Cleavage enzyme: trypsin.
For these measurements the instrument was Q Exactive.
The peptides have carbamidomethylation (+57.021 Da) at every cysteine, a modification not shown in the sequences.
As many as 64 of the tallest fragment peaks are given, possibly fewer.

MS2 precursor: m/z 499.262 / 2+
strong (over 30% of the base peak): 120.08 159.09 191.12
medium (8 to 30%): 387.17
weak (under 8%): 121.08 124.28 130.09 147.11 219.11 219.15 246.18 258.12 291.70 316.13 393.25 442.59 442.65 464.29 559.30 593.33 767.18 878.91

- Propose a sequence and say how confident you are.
  FAWEAFVK
Posterior probability: 0.99
Alternative assignments: n/a

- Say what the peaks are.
  147.11	y1
246.18	y2
393.25	y3
464.29	y4
593.33	y5
219.11	b2
130.09	y1-NH3
191.12	a2
387.17	AWE internal
159.09	W immonium

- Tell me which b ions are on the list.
  b2.